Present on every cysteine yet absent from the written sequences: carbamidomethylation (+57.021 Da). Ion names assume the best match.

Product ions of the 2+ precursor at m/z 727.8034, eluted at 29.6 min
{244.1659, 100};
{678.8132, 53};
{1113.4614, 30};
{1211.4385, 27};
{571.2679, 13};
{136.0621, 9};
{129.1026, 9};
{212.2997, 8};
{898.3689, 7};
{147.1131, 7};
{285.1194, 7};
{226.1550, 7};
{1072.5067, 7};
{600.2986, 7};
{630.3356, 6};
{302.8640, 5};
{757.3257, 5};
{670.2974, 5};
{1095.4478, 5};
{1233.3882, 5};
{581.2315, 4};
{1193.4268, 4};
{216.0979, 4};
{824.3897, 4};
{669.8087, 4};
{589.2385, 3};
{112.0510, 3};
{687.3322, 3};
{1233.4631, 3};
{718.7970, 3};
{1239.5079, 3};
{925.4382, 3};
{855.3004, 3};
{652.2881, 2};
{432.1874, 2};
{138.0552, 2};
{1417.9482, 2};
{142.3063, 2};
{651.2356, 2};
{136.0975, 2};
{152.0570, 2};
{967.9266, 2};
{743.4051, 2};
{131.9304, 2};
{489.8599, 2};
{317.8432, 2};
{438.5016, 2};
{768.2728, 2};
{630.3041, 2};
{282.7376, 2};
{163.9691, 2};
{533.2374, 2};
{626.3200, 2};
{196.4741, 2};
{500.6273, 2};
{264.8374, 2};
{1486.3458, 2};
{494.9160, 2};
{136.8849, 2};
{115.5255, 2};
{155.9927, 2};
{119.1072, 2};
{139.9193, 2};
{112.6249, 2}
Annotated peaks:
129.1026 → y1-H2O
147.1131 → y1
216.0979 → b2
226.1550 → y2-H2O
244.1659 → y2
285.1194 → b3-H3PO4
432.1874 → b4-H3PO4
533.2374 → b5-H3PO4
571.2679 → y11-H3PO4^2+
600.2986 → y6
670.2974 → b6-H3PO4
678.8132 → precursor-H3PO4^2+
687.3322 → y7
718.7970 → precursor-H2O^2+
757.3257 → b7-H3PO4
768.2728 → b6
824.3897 → y8
855.3004 → b7
925.4382 → y9
1072.5067 → y10
1113.4614 → b11-H3PO4
1193.4268 → b11-H2O
1211.4385 → b11
1239.5079 → y11
Matches:
- SQS[Phospho]FTHSPSGDPK: 0.99
PTMs: phosphorylation on S3
Share of listed intensity explained: 72%
Cleavages seen: 8 of 12
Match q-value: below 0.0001
Source protein: Centrosomal protein of 170 kDa protein B (CEP170B, Q9Y4F5)
Residues: 419-431
Measured neutral mass: 1453.592 Da

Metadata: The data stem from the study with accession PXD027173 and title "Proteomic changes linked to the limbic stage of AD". Source species: Homo sapiens. Sample conditions: material: brain tissue, entorhinal cortex; clinical group: Alzheimer's disease (Braak stage III-IV); extract: Fe(III)-IMAC phosphopeptide enrichment. The proteins underwent trypsin digestion. Spectra were acquired by HCD fragmentation; the instrument was Q Exactive HF.